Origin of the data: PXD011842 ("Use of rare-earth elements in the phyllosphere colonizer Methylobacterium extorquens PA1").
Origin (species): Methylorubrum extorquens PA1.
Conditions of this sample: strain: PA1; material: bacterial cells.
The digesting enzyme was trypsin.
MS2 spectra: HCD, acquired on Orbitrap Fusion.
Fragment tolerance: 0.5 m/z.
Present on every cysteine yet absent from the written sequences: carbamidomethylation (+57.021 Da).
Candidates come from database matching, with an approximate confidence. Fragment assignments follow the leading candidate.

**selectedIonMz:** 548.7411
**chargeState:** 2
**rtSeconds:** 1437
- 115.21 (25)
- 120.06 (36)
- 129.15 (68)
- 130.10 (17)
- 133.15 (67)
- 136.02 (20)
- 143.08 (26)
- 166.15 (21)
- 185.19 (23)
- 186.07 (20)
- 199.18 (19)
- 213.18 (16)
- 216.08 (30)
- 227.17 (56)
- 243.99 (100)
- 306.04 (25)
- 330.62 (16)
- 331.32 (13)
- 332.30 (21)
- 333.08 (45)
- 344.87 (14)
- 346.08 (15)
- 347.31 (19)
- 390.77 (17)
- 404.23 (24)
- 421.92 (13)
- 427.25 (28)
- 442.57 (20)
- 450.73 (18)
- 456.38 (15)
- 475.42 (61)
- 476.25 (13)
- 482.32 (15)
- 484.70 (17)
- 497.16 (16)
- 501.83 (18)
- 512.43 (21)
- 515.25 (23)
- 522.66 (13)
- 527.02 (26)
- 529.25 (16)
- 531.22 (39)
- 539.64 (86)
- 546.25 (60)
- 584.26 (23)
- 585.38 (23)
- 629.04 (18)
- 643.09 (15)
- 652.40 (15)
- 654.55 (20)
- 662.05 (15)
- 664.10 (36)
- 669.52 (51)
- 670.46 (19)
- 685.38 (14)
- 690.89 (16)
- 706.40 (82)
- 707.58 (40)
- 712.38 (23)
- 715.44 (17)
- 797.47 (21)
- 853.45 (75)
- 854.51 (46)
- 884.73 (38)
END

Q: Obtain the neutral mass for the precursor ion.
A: Taking the proton mass 1.00728 off the m/z and then multiplying by 2 gives 1095.468 Da.

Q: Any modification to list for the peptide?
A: No, none.

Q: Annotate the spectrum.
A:
| m/z | ion |
|---|---|
| 120.06 | immonium F |
| 129.15 | y1-H2O |
| 216.08 | a2 |
| 227.17 | b2-NH3 |
| 243.99 | b2 |
| 333.08 | y3 |
| 404.23 | y4 |
| 427.25 | y8++ |
| 475.42 | y5 |
| 476.25 | y5 isotope |
| 529.25 | y6-NH3 |
| 539.64 | prec-H2O++ |
| 546.25 | y6 |
| 706.40 | y7 |
| 707.58 | y7 isotope |
| 853.45 | y8 |
| 854.51 | y8 isotope |

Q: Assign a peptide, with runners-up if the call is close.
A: DQFCAAAGEK, 99%

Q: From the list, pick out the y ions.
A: y3, y4, y5, y6, y7 and y8.